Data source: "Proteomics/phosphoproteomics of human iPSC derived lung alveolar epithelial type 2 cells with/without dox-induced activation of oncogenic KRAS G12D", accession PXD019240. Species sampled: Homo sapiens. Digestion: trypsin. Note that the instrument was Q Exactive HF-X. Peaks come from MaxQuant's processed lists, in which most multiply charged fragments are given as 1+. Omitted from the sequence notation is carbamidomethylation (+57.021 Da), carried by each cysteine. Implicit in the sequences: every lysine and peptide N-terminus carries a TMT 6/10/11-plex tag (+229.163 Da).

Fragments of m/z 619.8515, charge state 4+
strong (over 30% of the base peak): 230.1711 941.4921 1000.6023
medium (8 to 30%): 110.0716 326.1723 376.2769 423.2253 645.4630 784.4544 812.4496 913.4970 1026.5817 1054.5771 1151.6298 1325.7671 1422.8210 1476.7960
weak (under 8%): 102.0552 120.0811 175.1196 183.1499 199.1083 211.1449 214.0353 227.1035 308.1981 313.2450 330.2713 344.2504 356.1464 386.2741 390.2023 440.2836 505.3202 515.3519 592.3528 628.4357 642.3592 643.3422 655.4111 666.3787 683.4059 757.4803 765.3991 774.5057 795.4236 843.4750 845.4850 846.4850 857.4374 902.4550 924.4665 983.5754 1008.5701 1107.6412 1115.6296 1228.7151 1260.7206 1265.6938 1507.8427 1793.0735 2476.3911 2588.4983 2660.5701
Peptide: RAPEEELPPLDPEEIRK (99%)
PTMs: only the fixed ones
Monoisotopic mass: 2475.3739 Da
Backbone bonds with an ion: 12 of 16
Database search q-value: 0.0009
Taxon: Homo sapiens
Residues the ladder does not order: A2-E4, P12-E13, I15-R16
Peak annotations: {"imm E": 102.06, "internal-LP-CO": 183.15, "internal-PE-CO": 199.11, "internal-LP": 211.14, "internal-PE": 227.10, "whole tag": 230.17, "internal-LPP": 308.20, "internal-PLD": 326.17, "internal-PEE": 356.15, "y1": 376.28, "b1": 386.27, "internal-PPLD": 423.23, "b2-NH3": 440.28, "y2-NH3": 515.35, "y3-NH3": 628.44, "y3": 645.46, "a4": 655.41, "b4-NH3": 666.38, "b4": 683.41, "y4-NH3": 757.48, "y4": 774.51, "a5": 784.45, "b5-NH3": 795.42, "b5": 812.45, "a6": 913.50, "b6-NH3": 924.47, "b6": 941.49, "y6-NH3": 983.58, "y6": 1000.60, "a7": 1026.58, "b7": 1054.58, "y7": 1115.63, "b8": 1151.63, "y8": 1228.72, "y9": 1325.77, "y10": 1422.82, "b11": 1476.80, "p": 2476.39}